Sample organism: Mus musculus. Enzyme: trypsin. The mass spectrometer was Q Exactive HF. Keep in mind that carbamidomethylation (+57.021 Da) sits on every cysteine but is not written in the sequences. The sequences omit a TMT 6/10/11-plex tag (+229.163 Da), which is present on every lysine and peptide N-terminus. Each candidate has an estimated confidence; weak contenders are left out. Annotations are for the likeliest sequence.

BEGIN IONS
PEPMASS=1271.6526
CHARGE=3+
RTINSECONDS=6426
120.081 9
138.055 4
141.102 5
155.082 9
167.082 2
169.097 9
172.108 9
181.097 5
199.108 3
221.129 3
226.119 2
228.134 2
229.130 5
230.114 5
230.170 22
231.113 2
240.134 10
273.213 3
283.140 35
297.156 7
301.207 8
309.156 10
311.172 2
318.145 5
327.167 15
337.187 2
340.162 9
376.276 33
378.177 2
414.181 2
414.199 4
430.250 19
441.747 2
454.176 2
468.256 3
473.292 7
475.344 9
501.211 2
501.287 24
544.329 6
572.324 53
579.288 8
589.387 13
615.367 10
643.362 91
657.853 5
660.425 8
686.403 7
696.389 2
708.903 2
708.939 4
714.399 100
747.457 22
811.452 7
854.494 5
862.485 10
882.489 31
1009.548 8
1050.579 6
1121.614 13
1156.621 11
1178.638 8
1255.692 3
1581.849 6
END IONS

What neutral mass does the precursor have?
3811.936 Da, the result of (m/z minus 1.00728) times 3.

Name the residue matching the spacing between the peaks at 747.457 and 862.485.
The spacing of 115.028 matches aspartate (D), whose residue mass is 115.027.

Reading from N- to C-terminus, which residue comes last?
K, that is, lysine.

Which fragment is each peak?
b6 714.399, b5 643.362, b4 572.324, internal PGQ 283.140, y1 376.276, b8 882.489, b3 501.287, whole tag 230.170, y5 747.457, b2 430.250, internal PTQ 327.167, y3 589.387, b11 1121.614, y8 1156.621, internal AAP 240.134, internal PTQ-H2O 309.156, y6 862.485, a5 615.367, immonium F 120.081, internal GPGQ 340.162, internal AP 169.097, y2 475.344, internal GP 155.082, y7 1009.548, y4 660.425, b1 301.207, b12 1178.638, internal PAAG 297.156, b7 811.452, a3 473.292, a6 686.403, a4 544.329, b10 1050.579, y12 1581.849, internal TQ 230.114, internal PT-H2O 181.097, internal AP-CO 141.102, a8 854.494, internal SPTQ 414.199, y9 1255.692, internal PT 199.108, a1 273.213, internal APAP 337.187, internal QV 228.134, internal PGQM 414.181, internal PGQMS 501.211, b6-H2O 696.389, internal AAAP 311.172, internal AGP 226.119

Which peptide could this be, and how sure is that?
AEAAAAPAPAAGPGQMSFTFASPTQVFFDSANVK
Chance of being right: 99%

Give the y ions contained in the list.
y1, y2, y3, y4, y5, y6, y7, y8, y9 and y12.

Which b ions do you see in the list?
b1, b2, b3, b4, b5, b6, b7, b8, b10, b11 and b12.